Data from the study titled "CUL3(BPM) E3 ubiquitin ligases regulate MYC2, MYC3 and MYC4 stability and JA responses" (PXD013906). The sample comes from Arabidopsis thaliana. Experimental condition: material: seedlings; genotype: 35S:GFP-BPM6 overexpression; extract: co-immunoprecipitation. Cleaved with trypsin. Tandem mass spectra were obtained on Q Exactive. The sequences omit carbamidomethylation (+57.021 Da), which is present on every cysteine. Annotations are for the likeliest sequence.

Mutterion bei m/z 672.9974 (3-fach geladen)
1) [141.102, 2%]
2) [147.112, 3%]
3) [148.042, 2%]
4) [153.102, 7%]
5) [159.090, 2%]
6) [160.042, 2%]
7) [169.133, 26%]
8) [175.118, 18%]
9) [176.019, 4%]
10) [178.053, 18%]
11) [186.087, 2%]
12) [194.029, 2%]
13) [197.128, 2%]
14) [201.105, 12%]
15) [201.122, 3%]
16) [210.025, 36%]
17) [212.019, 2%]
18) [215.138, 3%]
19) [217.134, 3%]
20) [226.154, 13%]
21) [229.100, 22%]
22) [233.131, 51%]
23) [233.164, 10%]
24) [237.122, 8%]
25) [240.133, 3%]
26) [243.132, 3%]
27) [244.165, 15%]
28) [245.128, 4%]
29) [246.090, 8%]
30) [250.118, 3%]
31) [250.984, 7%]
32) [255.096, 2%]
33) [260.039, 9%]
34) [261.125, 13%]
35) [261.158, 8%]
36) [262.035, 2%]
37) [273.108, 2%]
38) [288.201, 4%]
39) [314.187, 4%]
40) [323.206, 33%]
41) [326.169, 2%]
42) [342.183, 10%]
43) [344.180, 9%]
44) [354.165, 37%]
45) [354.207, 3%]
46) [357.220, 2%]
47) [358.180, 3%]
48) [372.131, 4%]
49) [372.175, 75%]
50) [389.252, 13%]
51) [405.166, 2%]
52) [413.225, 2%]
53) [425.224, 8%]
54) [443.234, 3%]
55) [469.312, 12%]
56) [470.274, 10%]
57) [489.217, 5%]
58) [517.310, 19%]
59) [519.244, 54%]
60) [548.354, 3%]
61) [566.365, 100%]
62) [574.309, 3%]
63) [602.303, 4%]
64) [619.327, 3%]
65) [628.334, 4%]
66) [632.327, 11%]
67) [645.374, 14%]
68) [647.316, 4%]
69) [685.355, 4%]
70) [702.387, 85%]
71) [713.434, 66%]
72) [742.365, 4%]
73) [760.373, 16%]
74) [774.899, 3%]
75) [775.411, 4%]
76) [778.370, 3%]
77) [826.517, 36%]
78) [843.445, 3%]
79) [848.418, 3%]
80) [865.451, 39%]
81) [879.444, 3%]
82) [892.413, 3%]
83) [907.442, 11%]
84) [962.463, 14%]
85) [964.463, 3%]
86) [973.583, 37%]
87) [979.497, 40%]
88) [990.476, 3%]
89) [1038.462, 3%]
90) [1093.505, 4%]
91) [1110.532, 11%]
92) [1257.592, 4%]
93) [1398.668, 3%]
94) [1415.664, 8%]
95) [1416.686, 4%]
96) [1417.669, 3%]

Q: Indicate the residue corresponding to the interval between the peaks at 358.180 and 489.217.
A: The gap equals 131.037 and corresponds to methionine (M), which has a residue mass of 131.040.

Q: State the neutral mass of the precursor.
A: 2015.970 Da, from (m/z − 1.00728) × 3.

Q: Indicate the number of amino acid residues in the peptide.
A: 17 residues long.

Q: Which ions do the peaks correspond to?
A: 175.118 y1 +R; 288.201 y2 +L; 389.252 y3 +T; 517.310 y4 +Q; 645.374 y5 +Q; 702.387 y6 +G; 865.451 y7 +Y; 979.497 y8 +N; 1110.532 y9 +M; 1257.592 y10 +F; 1415.664 y12 +TG; 261.125 b2 +M[Oxidation]L; 358.180 b3 +P; 489.217 b4 +M; 602.303 b5 +I; 760.373 b7 +TG; 907.442 b8 +F; 1038.462 b9 +M; 628.334 y5-NH3; 314.187 y5-H2O++; 848.418 y7-NH3; 962.463 y8-NH3; 1093.505 y9-NH3; 1398.668 y12-NH3; 197.128 b2-CH4SO; 425.224 b4-CH4SO; 685.355 b6-H2O; 742.365 b7-H2O; 843.445 b8-CH4SO; 233.131 a2; 574.309 a5; 879.444 a8; 342.183 int. LPM; 443.234 int. PMIT; 647.316 int. PMITGF

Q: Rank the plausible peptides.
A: M[Oxidation]LPMITGFMNYGQQTLR (fairly high); alternatively MLPM[Oxidation]ITGFMNYGQQTLR (very low)

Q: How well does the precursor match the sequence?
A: By calculation the m/z is 672.9950, which means an error of +3.6 ppm.

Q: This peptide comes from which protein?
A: NAD(P)H-quinone oxidoreductase subunit I, chloroplastic (ndhI, P56755), residues 1 to 17.